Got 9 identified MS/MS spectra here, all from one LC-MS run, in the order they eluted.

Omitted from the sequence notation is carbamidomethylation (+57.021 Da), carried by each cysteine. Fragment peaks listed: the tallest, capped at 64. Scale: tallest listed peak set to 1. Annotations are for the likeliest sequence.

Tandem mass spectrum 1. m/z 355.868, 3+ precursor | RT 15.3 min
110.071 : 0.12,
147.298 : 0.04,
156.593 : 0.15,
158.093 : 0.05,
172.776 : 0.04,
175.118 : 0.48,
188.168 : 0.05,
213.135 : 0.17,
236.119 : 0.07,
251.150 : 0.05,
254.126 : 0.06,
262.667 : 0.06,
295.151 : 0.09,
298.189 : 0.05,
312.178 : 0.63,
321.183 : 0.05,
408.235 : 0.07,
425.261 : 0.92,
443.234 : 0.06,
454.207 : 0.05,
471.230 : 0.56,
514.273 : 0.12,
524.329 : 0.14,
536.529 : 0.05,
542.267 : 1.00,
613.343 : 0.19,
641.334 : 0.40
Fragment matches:
y_1 175.12
y_2 312.18
y_2++ 156.59
y_3 425.26
y_3++ 213.14
y_4 524.33
y_4++ 262.67
y_5++ 298.19
b_4 471.23
b_4++ 236.12
b_5 542.27
b_6 641.33
y_1-NH3 158.09
y_2-NH3 295.15
y_3-NH3 408.24
b_2-NH3 254.13
b_4-NH3 454.21
a_4 443.23
a_5 514.27
a_6 613.34
LH internal 251.15
imm(H) 110.07
Top candidate: NRAEAVLHR - 0.99
Share of listed intensity explained: 96%; Source protein: Ubiquitin-like modifier-activating enzyme 6 (Uba6, Q8C7R4); Protein positions: 117-125; Observed mass: 1064.582 Da; Order not shown by the fragments: N1-E4

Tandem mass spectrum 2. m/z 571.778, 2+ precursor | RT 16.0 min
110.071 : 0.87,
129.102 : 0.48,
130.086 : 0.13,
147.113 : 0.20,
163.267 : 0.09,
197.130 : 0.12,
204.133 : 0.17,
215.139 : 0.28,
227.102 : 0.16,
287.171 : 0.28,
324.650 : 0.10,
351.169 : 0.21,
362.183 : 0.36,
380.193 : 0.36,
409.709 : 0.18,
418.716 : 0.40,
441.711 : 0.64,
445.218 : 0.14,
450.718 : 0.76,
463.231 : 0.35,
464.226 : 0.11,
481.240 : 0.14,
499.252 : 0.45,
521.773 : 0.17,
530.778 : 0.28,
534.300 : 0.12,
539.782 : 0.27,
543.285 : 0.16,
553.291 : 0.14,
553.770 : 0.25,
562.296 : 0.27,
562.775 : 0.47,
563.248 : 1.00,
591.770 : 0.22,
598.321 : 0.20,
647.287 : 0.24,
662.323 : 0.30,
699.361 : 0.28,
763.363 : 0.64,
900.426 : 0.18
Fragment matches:
y_1 147.11
y_2 204.13
y_3 351.17
y_5 563.25
y_6 662.32
y_7 763.36
y_8 900.43
y_8++ 450.72
b_3 380.19
b_4 481.24
y_1-H2O 129.10
y_1-NH3 130.09
y_3-CH4SO 287.17
y_5-CH4SO 499.25
y_6-CH4SO 598.32
y_8-CH4SO++ 418.72
y_8-H2O++ 441.71
b_3-H2O 362.18
b_4-H2O 463.23
b_5-H2O 562.30
a_2 215.14
p-CH4SO++ 539.78
p-H2O++ 562.78
VP internal 197.13
imm(H) 110.07
Top candidate: EIHTVPDM[+15.9949]GK - 0.99
Share of listed intensity explained: 78%; Observed mass: 1141.541 Da; Order not shown by the fragments: E1-I2, P6-D7

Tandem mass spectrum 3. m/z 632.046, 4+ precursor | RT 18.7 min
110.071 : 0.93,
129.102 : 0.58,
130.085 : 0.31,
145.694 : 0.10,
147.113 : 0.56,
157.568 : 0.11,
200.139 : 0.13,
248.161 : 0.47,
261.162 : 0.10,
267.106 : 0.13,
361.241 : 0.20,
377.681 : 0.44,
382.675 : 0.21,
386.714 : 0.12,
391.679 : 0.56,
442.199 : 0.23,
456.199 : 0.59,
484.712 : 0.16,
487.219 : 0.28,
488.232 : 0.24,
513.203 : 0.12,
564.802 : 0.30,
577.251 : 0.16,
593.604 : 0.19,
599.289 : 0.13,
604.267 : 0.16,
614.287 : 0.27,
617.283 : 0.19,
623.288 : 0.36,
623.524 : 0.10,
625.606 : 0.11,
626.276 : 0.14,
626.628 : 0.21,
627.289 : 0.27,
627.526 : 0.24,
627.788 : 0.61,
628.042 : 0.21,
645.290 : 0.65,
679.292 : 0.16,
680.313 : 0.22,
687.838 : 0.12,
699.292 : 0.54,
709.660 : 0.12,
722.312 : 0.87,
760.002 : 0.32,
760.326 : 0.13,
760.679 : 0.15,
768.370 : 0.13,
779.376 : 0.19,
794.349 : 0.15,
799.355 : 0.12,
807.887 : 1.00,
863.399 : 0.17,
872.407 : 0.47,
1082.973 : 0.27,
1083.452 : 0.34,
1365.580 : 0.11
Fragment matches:
y_1 147.11
y_2 248.16
y_3 361.24
y_11++ 564.80
y_16++ 779.38
y_17++ 807.89
y_18++ 872.41
y_21+++ 680.31
b_5 487.22
b_7 645.29
b_8++ 391.68
b_9++ 456.20
b_10++ 484.71
b_13++ 577.25
b_15++ 699.29
b_20+++ 617.28
b_22+++ 679.29
b_23++ 1082.97
b_23+++ 722.31
b_24+++ 760.00
y_1-H2O 129.10
y_1-NH3 130.09
y_18-H2O++ 863.40
b_7-H2O 627.29
b_8-H2O++ 382.68
p-NH3++++ 627.79
HE internal 267.11
imm(H) 110.07
p-NH3++++ 13C 628.04
Top candidate: RSAGDASHEGGGAEDAAGPRDAEITK - 0.90
Share of listed intensity explained: 70%; Source protein: Formin-2 (Fmn2, Q9JL04); Protein positions: 10-35; Observed mass: 2524.155 Da; Order not shown by the fragments: R1-D5, A6-S7, G11-A13, E14-D15, A16-R20, D21-A22

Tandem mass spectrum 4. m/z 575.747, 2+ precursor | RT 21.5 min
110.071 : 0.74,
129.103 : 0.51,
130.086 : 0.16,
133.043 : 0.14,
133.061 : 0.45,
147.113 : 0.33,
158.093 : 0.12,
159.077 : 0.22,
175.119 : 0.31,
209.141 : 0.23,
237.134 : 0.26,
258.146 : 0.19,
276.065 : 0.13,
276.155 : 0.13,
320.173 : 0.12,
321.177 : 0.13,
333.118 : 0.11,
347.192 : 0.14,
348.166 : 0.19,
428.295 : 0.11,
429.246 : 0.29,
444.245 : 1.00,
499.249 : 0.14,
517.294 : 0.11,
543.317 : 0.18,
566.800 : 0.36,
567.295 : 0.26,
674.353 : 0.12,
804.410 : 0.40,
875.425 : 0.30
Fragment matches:
y_1 147.11
y_2 276.16
y_3 347.19
y_4 444.25
y_5 543.32
y_6 674.35
y_8 875.43
b_2 276.07
y_1-H2O 129.10
y_1-NH3 130.09
y_2-H2O 258.15
imm(C(cam)) 133.04
Top candidate: DCSNMVPAEK - 0.99
Share of listed intensity explained: 42%; Source protein: Acyl-coenzyme A thioesterase 11 (Acot11, Q8VHQ9); Protein positions: 209-218; Observed mass: 1149.479 Da; Order not shown by the fragments: D1-C2, S3-N4

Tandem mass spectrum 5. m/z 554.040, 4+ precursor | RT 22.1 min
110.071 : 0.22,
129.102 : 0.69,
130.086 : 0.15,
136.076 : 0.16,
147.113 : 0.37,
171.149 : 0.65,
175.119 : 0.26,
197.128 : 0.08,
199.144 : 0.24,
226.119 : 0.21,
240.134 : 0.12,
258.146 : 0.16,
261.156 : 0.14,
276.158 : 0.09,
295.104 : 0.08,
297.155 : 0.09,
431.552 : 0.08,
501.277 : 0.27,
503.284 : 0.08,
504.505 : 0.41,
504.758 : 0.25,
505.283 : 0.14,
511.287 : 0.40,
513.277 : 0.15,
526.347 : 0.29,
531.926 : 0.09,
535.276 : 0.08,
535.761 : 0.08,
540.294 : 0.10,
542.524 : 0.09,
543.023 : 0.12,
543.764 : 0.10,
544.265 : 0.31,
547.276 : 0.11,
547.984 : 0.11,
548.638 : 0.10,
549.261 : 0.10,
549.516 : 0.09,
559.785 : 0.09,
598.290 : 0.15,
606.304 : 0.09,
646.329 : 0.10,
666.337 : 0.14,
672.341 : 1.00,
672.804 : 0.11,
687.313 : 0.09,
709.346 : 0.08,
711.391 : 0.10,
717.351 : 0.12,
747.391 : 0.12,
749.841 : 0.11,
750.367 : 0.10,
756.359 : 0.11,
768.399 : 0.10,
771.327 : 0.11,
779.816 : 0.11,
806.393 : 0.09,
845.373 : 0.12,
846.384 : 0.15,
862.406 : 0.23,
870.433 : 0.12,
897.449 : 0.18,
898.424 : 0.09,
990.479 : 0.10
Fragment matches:
y_1 147.11
y_2 276.16
y_5 646.33
y_6 747.39
y_7 862.41
y_8 990.48
y_9++ 559.79
y_17+++ 672.34
y_17++++ 504.51
b_2 199.14
y_1-H2O 129.10
y_1-NH3 130.09
y_2-H2O 258.15
y_7-NH3 845.37
a_2 171.15
y_17++++ 13C 504.76
Top candidate: VVPQRSEIGEKQDTELQEK - 0.90
Share of listed intensity explained: 43%; Source protein: Centrosomal protein of 170 kDa (Cep170, Q6A065); Protein positions: 657-675; Observed mass: 2212.131 Da; Order not shown by the fragments: P3-E10, E15-Q17

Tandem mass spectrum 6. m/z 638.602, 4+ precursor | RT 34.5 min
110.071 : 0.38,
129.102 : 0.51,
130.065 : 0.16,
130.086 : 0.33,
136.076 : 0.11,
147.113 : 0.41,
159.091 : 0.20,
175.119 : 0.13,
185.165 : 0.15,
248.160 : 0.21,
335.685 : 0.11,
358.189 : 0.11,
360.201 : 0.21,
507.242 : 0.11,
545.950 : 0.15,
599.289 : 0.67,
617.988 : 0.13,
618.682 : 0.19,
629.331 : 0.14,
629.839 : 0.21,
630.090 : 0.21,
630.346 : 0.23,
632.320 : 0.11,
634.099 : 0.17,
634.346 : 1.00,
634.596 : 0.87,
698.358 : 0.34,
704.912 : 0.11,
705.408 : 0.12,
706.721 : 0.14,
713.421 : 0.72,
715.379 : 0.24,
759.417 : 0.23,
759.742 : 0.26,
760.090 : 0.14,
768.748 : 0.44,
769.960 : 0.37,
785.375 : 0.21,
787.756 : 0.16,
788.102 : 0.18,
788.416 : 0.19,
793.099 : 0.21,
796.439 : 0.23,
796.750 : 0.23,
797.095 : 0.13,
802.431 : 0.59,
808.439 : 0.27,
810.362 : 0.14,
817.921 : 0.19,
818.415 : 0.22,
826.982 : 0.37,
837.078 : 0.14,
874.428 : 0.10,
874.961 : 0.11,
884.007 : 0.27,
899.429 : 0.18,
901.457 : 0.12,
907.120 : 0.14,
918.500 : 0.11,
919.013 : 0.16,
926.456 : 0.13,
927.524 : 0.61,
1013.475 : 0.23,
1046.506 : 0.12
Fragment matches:
y_1 147.11
y_2 248.16
y_12++ 713.42
y_13++ 769.96
y_14++ 826.98
y_15++ 884.01
y_16++ 927.52
y_16+++ 618.68
b_6 599.29
b_7 698.36
b_9 899.43
b_10 1013.48
b_10++ 507.24
b_20+++ 706.72
b_21+++ 768.75
b_22+++ 802.43
y_1-H2O 129.10
y_1-NH3 130.09
y_12-NH3++ 704.91
y_16-NH3++ 919.01
p-H2O++++ 634.10
p-NH3++++ 634.35
imm(W) 159.09
p-NH3++++ 13C 634.60
y_12-NH3++ 13C 705.41
Top candidate: NERGAAVSNNIVVRPSRSPLWTK - 0.90
Share of listed intensity explained: 58%; Observed mass: 2550.379 Da; Order not shown by the fragments: N1-A6, V12-L20

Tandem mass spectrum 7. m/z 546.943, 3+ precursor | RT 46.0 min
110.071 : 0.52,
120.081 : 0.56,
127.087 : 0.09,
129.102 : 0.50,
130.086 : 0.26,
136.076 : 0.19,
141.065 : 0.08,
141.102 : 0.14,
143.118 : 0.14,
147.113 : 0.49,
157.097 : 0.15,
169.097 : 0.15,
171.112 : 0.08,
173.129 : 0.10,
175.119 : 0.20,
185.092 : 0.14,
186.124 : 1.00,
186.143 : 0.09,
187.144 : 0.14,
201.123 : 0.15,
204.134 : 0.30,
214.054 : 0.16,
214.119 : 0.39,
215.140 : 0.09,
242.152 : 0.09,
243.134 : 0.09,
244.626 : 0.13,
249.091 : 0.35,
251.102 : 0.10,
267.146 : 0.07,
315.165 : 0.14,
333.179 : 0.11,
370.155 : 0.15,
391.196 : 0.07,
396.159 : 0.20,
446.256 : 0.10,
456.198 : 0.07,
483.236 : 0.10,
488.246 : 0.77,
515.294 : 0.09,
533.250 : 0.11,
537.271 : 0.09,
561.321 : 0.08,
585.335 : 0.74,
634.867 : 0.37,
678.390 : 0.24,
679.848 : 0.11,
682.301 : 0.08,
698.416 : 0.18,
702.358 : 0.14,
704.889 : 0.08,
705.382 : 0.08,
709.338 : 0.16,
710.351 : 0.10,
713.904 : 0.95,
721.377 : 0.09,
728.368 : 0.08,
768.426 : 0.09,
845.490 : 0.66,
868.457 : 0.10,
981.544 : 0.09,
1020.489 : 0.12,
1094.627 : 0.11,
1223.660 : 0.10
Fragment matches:
y_1 175.12
y_3 391.20
y_4 488.25
y_4++ 244.63
b_3 370.16
b_4 483.24
b_6 709.34
b_9-H2O 1020.49
imm(H) 110.07
Top candidate: MTHLPELDTLPSER - 0.90
Share of listed intensity explained: 16%; Source protein: SEC24 homolog B, COPII coat complex component (Sec24b, Q80ZX0); Protein positions: 1179-1192; Observed mass: 1637.807 Da; Order not shown by the fragments: M1-H3, P5-E6, L7-L10, S12-E13

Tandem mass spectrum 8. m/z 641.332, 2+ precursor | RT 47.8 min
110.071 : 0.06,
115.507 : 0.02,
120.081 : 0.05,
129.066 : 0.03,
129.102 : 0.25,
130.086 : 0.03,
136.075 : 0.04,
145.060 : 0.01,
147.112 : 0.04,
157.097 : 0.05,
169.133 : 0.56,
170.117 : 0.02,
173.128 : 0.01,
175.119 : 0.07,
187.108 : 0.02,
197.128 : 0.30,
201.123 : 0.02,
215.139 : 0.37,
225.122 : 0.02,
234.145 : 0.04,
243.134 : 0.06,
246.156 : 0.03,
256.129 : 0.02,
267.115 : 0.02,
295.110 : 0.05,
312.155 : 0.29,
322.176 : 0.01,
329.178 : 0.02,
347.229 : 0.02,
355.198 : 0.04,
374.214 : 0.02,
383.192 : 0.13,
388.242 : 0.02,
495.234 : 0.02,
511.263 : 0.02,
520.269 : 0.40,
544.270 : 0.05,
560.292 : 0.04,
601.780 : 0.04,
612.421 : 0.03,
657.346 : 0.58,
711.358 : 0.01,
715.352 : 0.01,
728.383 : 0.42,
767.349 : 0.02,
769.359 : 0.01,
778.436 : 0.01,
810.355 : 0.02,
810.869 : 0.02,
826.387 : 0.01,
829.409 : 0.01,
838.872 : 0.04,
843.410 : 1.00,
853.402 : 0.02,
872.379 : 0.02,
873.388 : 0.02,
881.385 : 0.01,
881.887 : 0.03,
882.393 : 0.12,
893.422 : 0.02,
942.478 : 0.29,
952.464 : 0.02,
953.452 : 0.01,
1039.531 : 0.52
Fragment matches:
y_1 175.12
y_2 246.16
y_3 374.21
y_4 560.29
y_5 657.35
y_5++ 329.18
y_6 728.38
y_7 843.41
y_8 942.48
y_9 1039.53
y_9++ 520.27
b_2 243.13
y_6-NH3 711.36
y_7-NH3 826.39
y_9-H2O++ 511.26
b_2-H2O 225.12
b_3-H2O 322.18
a_2 215.14
PV-CO internal 169.13
PV internal 197.13
PVD internal 312.16
PVDA internal 383.19
Top candidate: EIPVDAPWQAR - 0.99
Share of listed intensity explained: 79%; Source protein: Amine oxidase [flavin-containing] A (Maoa, Q64133); Protein positions: 137-147; Observed mass: 1280.649 Da; Order not shown by the fragments: E1-I2

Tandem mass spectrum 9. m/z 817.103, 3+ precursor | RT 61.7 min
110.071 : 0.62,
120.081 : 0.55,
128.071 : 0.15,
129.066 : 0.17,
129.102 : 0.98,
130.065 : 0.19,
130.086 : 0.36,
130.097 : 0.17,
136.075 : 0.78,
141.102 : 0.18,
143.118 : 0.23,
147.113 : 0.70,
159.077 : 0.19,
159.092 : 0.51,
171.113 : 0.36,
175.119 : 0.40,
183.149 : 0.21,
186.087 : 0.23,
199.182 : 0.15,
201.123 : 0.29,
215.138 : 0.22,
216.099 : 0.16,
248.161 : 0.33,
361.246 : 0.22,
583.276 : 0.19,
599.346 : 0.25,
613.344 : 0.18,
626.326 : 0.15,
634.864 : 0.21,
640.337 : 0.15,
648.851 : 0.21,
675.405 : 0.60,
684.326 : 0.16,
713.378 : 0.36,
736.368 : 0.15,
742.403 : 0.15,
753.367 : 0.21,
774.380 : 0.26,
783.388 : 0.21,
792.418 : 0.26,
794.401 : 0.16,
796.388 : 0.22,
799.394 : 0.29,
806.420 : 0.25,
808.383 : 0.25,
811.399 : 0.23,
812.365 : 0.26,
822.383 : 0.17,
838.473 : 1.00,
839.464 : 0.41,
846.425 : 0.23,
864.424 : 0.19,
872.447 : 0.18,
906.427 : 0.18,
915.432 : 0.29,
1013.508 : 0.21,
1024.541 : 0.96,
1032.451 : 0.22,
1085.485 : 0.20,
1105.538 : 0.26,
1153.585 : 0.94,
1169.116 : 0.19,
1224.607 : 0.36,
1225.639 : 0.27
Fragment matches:
y_1 147.11
y_2 248.16
y_3 361.25
y_6 675.41
y_7 838.47
y_8 1024.54
y_9 1153.59
y_10 1224.61
b_2 171.11
b_11++ 613.34
b_12++ 648.85
b_13++ 713.38
b_14++ 806.42
y_1-H2O 129.10
y_1-NH3 130.09
y_14-H2O++ 846.43
b_12-NH3++ 640.34
a_2 143.12
IT internal 215.14
SQ internal 216.10
imm(Y) 136.08
imm(W) 159.09
Top candidate: LGLEAKKEENLAEWYSQVITK - 0.90
Share of listed intensity explained: 50%; Source protein: Bifunctional glutamate/proline--tRNA ligase (Eprs1, Q8CGC7); Protein positions: 1014-1034; Observed mass: 2448.287 Da; Order not shown by the fragments: L1-G2, L3-L11, S16-V18

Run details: The study's record names Homo sapiens and Mus musculus. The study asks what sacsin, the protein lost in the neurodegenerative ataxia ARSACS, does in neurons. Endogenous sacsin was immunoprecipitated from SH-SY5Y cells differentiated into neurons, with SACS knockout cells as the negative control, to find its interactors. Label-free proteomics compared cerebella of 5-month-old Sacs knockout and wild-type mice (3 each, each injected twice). Experimental condition: strain: C57BL/6; material: cerebellum; genotype: wild type; extract: whole tissue lysate (8 M urea); method: Orbitrap Exploris 480. Proteins were subjected to digestion with trypsin. Peptide fragmentation: HCD.